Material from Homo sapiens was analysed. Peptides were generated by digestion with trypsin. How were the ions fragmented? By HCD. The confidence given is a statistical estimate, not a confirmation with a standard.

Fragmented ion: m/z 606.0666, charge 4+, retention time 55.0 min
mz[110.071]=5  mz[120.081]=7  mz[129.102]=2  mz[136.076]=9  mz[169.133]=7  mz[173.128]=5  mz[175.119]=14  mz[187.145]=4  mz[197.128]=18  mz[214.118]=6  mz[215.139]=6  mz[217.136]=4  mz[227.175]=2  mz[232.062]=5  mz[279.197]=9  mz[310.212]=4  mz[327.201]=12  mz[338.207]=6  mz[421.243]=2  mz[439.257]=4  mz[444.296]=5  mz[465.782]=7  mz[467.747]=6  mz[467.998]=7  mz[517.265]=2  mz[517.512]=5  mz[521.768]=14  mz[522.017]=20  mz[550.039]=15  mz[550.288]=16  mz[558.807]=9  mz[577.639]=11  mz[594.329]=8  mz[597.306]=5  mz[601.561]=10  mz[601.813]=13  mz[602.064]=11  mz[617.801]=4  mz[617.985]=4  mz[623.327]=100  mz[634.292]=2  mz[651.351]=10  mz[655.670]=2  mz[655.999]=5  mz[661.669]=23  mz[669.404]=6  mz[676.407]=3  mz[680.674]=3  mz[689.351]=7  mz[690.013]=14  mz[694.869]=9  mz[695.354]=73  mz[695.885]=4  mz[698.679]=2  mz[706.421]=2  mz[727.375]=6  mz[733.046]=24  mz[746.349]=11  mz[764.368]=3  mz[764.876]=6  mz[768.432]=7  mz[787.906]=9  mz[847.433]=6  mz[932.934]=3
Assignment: [Gln->pyro-Glu]-QIITDHRWSNAGELMELIRR (firm)
Formula: C105H169N33O31S; Calculated mass: 2420.2383 Da; Cleavages seen: 14 of 19; From protein: Translation initiation factor eIF2B subunit beta (EIF2B2, P49770); Location: 44-63; Taxon: Homo sapiens; Precursor neutral mass: 2420.237 Da
Annotated peaks: 623.327 y15³⁺, 695.354 y17³⁺, 733.046 y18³⁺, 661.669 y16³⁺, 522.017 y17⁴⁺ iso1, 197.128 a2, 550.288 y18⁴⁺ iso1, 550.039 y18⁴⁺, 521.768 y17⁴⁺, 175.119 y1, 601.813 parent-NH3⁴⁺, 577.639 y14³⁺, 602.064 parent-NH3⁴⁺ iso1, 746.349 b13²⁺, 651.351 y11²⁺, 601.561 parent-H2O⁴⁺, 787.906 y13²⁺, 558.807 y9²⁺, 694.869 y12²⁺, 279.197 y4²⁺, 594.329 y10²⁺, 465.782 y7²⁺, 338.207 b3, 847.433 b7, 669.404 y5-NH3, 215.139 int. IT, 110.071 Imm-H, 444.296 y3, 310.212 a3, 617.801 b10²⁺, 439.257 b4, 187.145 int. IT-CO, 932.934 b16²⁺, 421.243 b4-H2O, 517.265 b8²⁺, 227.175 int. II